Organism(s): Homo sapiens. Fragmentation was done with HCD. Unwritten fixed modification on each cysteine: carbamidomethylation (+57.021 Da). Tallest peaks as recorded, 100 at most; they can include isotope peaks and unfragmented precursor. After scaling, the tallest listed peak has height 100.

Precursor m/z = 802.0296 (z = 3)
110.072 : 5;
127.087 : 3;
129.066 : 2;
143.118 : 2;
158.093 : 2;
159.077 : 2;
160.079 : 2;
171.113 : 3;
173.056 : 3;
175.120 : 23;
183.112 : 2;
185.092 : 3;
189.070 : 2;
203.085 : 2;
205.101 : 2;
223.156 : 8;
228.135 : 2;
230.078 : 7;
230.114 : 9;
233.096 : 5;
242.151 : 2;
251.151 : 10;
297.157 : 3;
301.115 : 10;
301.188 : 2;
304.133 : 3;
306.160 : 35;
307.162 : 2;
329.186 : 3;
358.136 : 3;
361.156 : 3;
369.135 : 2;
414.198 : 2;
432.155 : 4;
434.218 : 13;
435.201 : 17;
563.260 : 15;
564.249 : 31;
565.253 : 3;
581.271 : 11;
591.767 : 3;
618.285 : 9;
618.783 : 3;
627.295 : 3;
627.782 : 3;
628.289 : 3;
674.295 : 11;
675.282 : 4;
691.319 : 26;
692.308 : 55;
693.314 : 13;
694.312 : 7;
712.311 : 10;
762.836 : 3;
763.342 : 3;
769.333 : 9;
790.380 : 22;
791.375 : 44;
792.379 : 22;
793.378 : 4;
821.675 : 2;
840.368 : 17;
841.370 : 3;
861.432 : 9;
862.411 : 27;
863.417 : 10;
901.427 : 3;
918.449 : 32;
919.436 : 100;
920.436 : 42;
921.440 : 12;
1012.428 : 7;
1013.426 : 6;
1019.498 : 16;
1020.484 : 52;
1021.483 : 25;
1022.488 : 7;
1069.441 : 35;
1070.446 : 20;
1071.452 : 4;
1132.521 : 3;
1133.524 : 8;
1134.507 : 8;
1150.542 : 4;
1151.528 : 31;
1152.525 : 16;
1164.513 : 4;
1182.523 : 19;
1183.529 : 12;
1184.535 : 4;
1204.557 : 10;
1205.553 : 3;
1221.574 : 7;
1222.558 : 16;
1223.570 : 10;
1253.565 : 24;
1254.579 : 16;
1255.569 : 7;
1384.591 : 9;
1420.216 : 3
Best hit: HIGSGEMGAGDGLAMTGAVQEQ[+0.9840]MR (0.98)
Elemental formula: C96H158N30O36S3
Cleavages seen: 18 of 23
Protein: CDC42 small effector protein 1 (CDC42SE1, Q9NRR8)
Residues: 41-64
Species: Homo sapiens
Observed mass: 2403.067 Da
Assignments: 175.120 y1 +R, 306.160 y2 +M, 435.201 y3 +Q[+0.9840], 564.249 y4 +E, 692.308 y5 +Q, 791.375 y6 +V, 862.411 y7 +A, 919.436 y8 +G, 1020.484 y9 +T, 1151.528 y10 +M, 1222.558 y11 +A, 251.151 b2 +HI, 581.271 b6, 712.311 b7 +M, 769.333 b8 +G, 840.368 b9 +A, 1012.428 b11 +GD, 1069.441 b12 +G, 1182.523 b13 +L, 591.767 b13^2+, 1253.565 b14 +A, 1384.591 b15 +M, 158.093 y1-NH3, 674.295 y5-H2O, 675.282 y5-NH3, 901.427 y8-H2O, 1133.524 y10-H2O, 1134.507 y10-NH3, 1204.557 y11-H2O, 434.218 b5-H2O, 563.260 b6-H2O, 1164.513 b13-H2O, 618.285 b14-H2O^2+, 762.836 b17-H2O^2+, 223.156 a2, 129.066 internal GA, 143.118 internal IG-CO, 159.077 internal TG, 171.113 internal IG, 173.056 internal GD, 189.070 internal MG, 203.085 internal AM, 205.101 internal MT-CO, 228.135 internal VQ, 230.078 internal GDG, 230.114 internal TGA, 233.096 internal MT, 242.151 internal GLA, 301.115 internal GAGD, 304.133 internal AMT, 329.186 internal TGAV, 361.156 internal AMTG, 110.072 immonium H, 307.162 y2 iso1, 565.253 y4 iso1, 618.783 b14-H2O^2+ iso1, 693.314 y5 iso1, 694.312 y5 iso2, 763.342 b17-H2O^2+ iso1, 792.379 y6 iso1, 793.378 y6 iso2, 841.370 b9 iso1, 863.417 y7 iso1, 920.436 y8 iso1, 921.440 y8 iso2, 1013.426 b11 iso1, 1021.483 y9 iso1, 1022.488 y9 iso2, 1070.446 b12 iso1, 1071.452 b12 iso2, 1152.525 y10 iso1, 1183.529 b13 iso1, 1184.535 b13 iso2, 1205.553 y11-H2O iso1, 1223.570 y11 iso1, 1254.579 b14 iso1